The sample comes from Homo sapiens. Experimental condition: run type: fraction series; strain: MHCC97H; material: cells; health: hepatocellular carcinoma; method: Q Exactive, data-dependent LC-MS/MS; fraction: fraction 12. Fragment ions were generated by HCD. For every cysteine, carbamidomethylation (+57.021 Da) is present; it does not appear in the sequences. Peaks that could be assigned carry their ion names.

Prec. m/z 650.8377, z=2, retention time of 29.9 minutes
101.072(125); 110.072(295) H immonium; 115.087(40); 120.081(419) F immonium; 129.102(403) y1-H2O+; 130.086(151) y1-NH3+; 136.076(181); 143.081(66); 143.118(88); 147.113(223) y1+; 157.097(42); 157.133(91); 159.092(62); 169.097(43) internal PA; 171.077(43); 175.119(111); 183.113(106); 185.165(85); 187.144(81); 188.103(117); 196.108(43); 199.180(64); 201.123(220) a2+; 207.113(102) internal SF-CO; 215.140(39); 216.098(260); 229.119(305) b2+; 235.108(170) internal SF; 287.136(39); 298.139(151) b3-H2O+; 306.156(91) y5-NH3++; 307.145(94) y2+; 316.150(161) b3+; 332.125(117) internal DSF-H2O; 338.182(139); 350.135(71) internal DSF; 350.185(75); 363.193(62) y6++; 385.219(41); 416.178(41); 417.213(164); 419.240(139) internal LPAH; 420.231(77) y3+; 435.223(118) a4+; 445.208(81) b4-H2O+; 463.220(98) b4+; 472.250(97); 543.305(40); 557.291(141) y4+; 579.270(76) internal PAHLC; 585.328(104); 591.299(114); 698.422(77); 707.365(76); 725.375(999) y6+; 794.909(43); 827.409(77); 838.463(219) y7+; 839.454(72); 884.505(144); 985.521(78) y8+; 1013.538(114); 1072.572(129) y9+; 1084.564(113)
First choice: LDSFLPAHLCK (firm, 99%)
Modified residues: only the fixed ones
Molecular formula: C59H93N15O16S
Share of listed intensity explained: 62%
Observed mass: 1299.661 Da